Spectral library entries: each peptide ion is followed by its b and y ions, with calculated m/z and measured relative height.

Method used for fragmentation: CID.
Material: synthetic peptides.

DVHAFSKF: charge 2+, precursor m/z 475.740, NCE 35
{166.086, 108} y1
{212.103, 2} b4^2+
{215.103, 24} b2
{285.637, 2} b5^2+
{294.181, 42} y2
{300.163, 3} y5^2+
{329.153, 11} b6^2+
{352.162, 213} b3
{368.692, 999} y6^2+
{381.213, 60} y3
{393.201, 119} b7^2+
{418.227, 260} y7^2+
{423.199, 213} b4
{528.282, 156} y4
{570.267, 135} b5
{599.319, 359} y5
{657.299, 229} b6
{736.378, 138} y6
{785.394, 145} b7
{835.446, 1} y7

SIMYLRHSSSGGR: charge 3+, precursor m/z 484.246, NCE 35
{175.119, 2} y1
{201.123, 55} b2
{232.117, 1} y5^2+
{232.140, 1} y2
{275.633, 3} y6^2+
{289.162, 4} y3
{332.164, 14} b3
{344.162, 14} y7^2+
{376.194, 15} y4
{382.710, 4} b6^2+
{422.213, 36} y8^2+
{451.239, 26} b7^2+
{463.226, 33} y5
{478.755, 179} y9^2+
{494.755, 24} b8^2+
{495.227, 24} b4
{538.271, 12} b9^2+
{550.258, 33} y6
{560.286, 270} y10^2+
{581.787, 5} b10^2+
{608.311, 37} b5
{610.298, 16} b11^2+
{625.807, 999} y11^2+
{638.809, 3} b12^2+
{682.349, 4} y12^2+
{687.317, 13} y7
{764.412, 11} b6
{901.471, 5} b7

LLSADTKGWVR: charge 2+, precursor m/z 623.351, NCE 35
{227.175, 66} b2
{274.187, 41} y2
{314.207, 49} b3
{323.195, 17} y5^2+
{365.211, 2} b7^2+
{373.719, 82} y6^2+
{385.245, 12} b4
{393.721, 6} b8^2+
{431.233, 50} y7^2+
{460.267, 89} y3
{466.751, 95} y8^2+
{500.271, 90} b5
{510.267, 999} y9^2+
{517.288, 436} y4
{536.295, 4} b10^2+
{566.809, 266} y10^2+
{601.319, 187} b6
{645.383, 92} y5
{729.414, 82} b7
{746.431, 325} y6
{786.436, 17} b8
{861.458, 269} y7
{932.495, 119} y8
{972.515, 41} b9
{1019.527, 532} y9
{1071.583, 101} b10
{1132.611, 4} y10

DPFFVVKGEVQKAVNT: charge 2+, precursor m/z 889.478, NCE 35
{333.177, 3} y3
{360.155, 57} b3
{404.214, 6} y4
{444.743, 1} y8^2+
{473.254, 1} y9^2+
{507.224, 85} b4
{510.263, 2} b9^2+
{532.309, 38} y5
{537.301, 4} y10^2+
{559.798, 2} b10^2+
{606.292, 187} b5
{636.370, 15} y12^2+
{660.367, 40} y6
{687.874, 21} b12^2+
{705.361, 191} b6
{709.904, 42} y13^2+
{723.393, 110} b13^2+
{759.436, 107} y7
{772.927, 304} b14^2+
{783.438, 54} y14^2+
{829.949, 188} b15^2+
{831.964, 999} y15^2+
{833.456, 55} b7
{890.477, 1} b8
{945.500, 181} y9
{1019.520, 58} b9
{1073.595, 95} y10
{1118.588, 59} b10
{1172.663, 70} y11
{1246.647, 56} b11
{1271.732, 51} y12
{1374.742, 43} b12
{1418.800, 15} y13
{1445.779, 17} b13
{1544.847, 19} b14
{1565.869, 3} y14